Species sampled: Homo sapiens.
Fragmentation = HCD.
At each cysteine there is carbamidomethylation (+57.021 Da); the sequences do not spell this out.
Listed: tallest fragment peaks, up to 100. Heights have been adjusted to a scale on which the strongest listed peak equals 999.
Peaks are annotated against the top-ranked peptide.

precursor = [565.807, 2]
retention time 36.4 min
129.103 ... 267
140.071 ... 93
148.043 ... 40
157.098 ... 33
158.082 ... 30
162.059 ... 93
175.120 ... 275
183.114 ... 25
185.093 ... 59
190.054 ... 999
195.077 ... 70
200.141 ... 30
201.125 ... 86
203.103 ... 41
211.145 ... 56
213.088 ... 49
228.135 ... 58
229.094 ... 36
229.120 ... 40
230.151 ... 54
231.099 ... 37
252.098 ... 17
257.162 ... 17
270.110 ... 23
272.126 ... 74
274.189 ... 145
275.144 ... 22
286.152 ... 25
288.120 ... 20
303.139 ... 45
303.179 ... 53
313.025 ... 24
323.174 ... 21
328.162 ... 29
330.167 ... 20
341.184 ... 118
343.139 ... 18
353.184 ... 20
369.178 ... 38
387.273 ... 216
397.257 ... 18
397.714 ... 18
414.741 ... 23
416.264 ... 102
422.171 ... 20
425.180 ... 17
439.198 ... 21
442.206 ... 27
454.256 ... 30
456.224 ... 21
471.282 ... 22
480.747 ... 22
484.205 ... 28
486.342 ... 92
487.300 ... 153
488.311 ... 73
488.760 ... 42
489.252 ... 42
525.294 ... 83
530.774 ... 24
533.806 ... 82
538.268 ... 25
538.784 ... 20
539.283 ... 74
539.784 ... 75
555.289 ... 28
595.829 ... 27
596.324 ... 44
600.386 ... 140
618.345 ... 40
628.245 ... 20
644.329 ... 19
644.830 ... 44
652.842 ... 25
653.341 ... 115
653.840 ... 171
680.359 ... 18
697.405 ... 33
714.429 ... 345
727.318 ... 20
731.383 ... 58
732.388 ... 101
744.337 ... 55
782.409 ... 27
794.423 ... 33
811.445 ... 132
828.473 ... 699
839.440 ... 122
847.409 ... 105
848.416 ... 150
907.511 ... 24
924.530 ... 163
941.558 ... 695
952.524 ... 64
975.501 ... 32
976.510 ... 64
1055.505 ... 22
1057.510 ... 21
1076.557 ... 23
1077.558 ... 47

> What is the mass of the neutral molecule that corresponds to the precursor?
Neutral mass = 2 × (m/z − 1.00728) = 1129.599 Da.

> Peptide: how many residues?
The peptide has 9 residues.

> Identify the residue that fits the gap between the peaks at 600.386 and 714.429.
For a gap of 114.043, the match is asparagine (N), with residue mass 114.043.

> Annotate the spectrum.
175.120 -> y_1+; 274.189 -> y_2+; 387.273 -> y_3+; 486.342 -> y_4+; 600.386 -> y_5+; 714.429 -> y_6+; 828.473 -> y_7+; 414.741 -> y_7++; 941.558 -> y_8+; 471.282 -> y_8++; 190.054 -> b_1+; 303.139 -> b_2+; 744.337 -> b_6+; 257.162 -> y_2-NH3+; 697.405 -> y_6-NH3+; 811.445 -> y_7-NH3+; 924.530 -> y_8-NH3+; 353.184 -> b_3-CH4SO+; 628.245 -> b_5-NH3+; 727.318 -> b_6-NH3+; 162.059 -> a_1+; 275.144 -> a_2+; 533.806 -> precursor-CH4SO++; 200.141 -> int(IN-CO); 228.135 -> int(IN); 229.094 -> int(NN); 328.162 -> int(NNV); 343.139 -> int(NNN); 442.206 -> int(NNNV); 456.224 -> int(INNN)

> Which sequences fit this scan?
(ac)-M(ox)INNNVIVR
Certainty: 99%

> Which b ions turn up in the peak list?
b1, b2 and b6.

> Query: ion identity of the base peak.
m/z 190.054 is identified as b_1+, representing the first residue (M), charge 1+.

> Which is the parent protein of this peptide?
tRNA-splicing endonuclease subunit Sen2 (TSEN2, Q8NCE0), residues 44 to 52.